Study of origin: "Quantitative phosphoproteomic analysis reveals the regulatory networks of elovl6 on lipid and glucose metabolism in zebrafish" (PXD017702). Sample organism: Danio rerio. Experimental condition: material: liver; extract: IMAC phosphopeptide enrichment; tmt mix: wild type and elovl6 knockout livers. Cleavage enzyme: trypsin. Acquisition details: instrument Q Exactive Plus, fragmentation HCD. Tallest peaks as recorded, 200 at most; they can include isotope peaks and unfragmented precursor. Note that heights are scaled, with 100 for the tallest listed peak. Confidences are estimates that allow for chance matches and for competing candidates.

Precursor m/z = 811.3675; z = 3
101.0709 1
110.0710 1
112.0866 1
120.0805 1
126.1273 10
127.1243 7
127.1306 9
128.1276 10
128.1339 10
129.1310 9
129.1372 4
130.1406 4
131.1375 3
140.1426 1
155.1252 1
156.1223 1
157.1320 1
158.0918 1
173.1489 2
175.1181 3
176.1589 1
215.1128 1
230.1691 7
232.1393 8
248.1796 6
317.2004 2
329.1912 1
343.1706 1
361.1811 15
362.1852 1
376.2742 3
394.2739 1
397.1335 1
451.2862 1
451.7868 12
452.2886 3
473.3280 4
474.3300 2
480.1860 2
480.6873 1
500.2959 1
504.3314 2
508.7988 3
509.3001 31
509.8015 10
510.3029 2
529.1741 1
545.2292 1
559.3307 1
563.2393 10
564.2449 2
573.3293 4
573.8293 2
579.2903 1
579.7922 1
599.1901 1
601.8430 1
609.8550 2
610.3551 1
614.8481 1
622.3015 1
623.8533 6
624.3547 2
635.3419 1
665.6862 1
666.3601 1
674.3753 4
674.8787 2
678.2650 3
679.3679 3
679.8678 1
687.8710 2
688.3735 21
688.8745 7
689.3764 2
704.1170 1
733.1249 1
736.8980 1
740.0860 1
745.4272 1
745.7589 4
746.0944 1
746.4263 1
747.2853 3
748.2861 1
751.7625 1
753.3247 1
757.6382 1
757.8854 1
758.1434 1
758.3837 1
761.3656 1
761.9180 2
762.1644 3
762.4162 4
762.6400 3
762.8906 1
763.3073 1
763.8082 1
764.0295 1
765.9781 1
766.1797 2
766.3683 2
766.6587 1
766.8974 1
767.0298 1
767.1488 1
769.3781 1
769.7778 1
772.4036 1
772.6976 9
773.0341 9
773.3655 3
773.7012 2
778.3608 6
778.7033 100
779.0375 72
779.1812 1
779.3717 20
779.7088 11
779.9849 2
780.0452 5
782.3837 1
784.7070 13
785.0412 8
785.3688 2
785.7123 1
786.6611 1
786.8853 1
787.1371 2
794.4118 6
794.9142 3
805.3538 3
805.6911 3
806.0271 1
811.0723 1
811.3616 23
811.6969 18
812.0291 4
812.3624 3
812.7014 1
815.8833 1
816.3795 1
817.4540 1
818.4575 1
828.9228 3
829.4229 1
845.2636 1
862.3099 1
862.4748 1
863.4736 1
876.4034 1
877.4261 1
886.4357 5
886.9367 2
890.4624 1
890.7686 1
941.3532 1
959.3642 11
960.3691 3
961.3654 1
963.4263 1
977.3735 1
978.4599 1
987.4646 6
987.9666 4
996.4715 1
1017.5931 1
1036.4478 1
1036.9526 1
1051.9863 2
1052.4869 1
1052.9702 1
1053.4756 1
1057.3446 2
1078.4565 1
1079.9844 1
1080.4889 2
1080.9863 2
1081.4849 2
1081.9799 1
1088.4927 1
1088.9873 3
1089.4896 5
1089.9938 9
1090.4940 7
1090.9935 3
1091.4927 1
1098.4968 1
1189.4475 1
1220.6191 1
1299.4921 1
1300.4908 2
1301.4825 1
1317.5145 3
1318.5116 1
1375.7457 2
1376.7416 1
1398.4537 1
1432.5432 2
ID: [+229.1629]-SLK[+229.1629]DDQTEPDS[+79.9663]DSDEGR, confident, 99%
Modified residues: a TMT 6/10/11-plex tag on the N-terminus, a TMT 6/10/11-plex tag on K3 and phosphorylation on S11
Calculated mass: 2431.0794 Da
Mass error: +0.5 ppm
Cleavages seen: 14 of 16
Source protein: Interactor of little elongator complex ELL subunit 2 (ice2, E7EZF8)
Location: 498-514
Taxon: Danio rerio
Annotation:
| m/z | ion |
|---|---|
| 175.12 | y1 |
| 232.14 | y2 |
| 361.18 | y3 |
| 563.24 | y5 |
| 678.27 | y6 |
| 845.26 | y7 |
| 1057.34 | y9 |
| 529.17 | y9²⁺ |
| 317.20 | b1 |
| 394.27 | b3²⁺ |
| 451.79 | b4²⁺ |
| 1017.59 | b5 |
| 509.30 | b5²⁺ |
| 573.33 | b6²⁺ |
| 623.85 | b7²⁺ |
| 1375.75 | b8 |
| 688.37 | b8²⁺ |
| 736.90 | b9²⁺ |
| 794.41 | b10²⁺ |
| 1036.45 | b14²⁺ |
| 158.09 | y1-NH3 |
| 215.11 | y2-NH3 |
| 343.17 | y3-H2O |
| 545.23 | y5-H2O |
| 747.29 | y7-H3PO4 |
| 862.31 | y8-H3PO4 |
| 959.36 | y9-H3PO4 |
| 480.19 | y9-H3PO4²⁺ |
| 1189.45 | y11-H3PO4 |
| 1317.51 | y12-H3PO4 |
| 1398.45 | y12-NH3 |
| 1432.54 | y13-H3PO4 |
| 500.30 | b5-H2O²⁺ |
| 614.85 | b7-H2O²⁺ |
| 679.37 | b8-H2O²⁺ |
| 828.92 | b11-H3PO4²⁺ |
| 886.44 | b12-H3PO4²⁺ |
| 987.46 | b14-H3PO4²⁺ |
| 1051.99 | b15-H3PO4²⁺ |
| 1080.49 | b16-H3PO4²⁺ |
| 778.70 | p-H3PO4³⁺ |
| 805.35 | p-H2O³⁺ |
| 811.36 | p³⁺ |
| 101.07 | imm(Q) |
| 112.09 | imm(R-NH3) |
| 230.17 | cleaved tag |
| 126.13 | reporter ion |
| 127.12 | reporter ion |
| 127.13 | reporter ion |
| 128.13 | reporter ion |
| 128.13 | reporter ion |
| 129.13 | reporter ion |
| 129.14 | reporter ion |
| 130.14 | reporter ion |
| 131.14 | reporter ion |
| 362.19 | y3 13C |
| 452.29 | b4²⁺ 13C |
| 480.69 | y9-H3PO4²⁺ 13C |
| 509.80 | b5²⁺ 13C |
| 510.30 | b5²⁺ 13C2 |
| 564.24 | y5 13C |
| 573.83 | b6²⁺ 13C |
| 624.35 | b7²⁺ 13C |
| 679.87 | b8-H2O²⁺ 13C |
| 688.87 | b8²⁺ 13C |
| 689.38 | b8²⁺ 13C2 |
| 748.29 | y7-H3PO4 13C |
| 779.04 | p-H3PO4³⁺ 13C |
| 779.37 | p-H3PO4³⁺ 13C2 |
| 779.71 | p-H3PO4³⁺ 13C3 |
| 794.91 | b10²⁺ 13C |
| 805.69 | p-H2O³⁺ 13C |
| 806.03 | p-H2O³⁺ 13C2 |
| 811.70 | p³⁺ 13C |
| 812.03 | p³⁺ 13C2 |
| 812.36 | p³⁺ 13C3 |
| 829.42 | b11-H3PO4²⁺ 13C |
| 886.94 | b12-H3PO4²⁺ 13C |
| 960.37 | y9-H3PO4 13C |
| 961.37 | y9-H3PO4 13C2 |
| 987.97 | b14-H3PO4²⁺ 13C |
| 1036.95 | b14²⁺ 13C |
| 1052.49 | b15-H3PO4²⁺ 13C |
| 1080.99 | b16-H3PO4²⁺ 13C |
| 1081.48 | b16-H3PO4²⁺ 13C2 |
| 1081.98 | b16-H3PO4²⁺ 13C3 |
| 1318.51 | y12-H3PO4 13C |
| 1376.74 | b8 13C |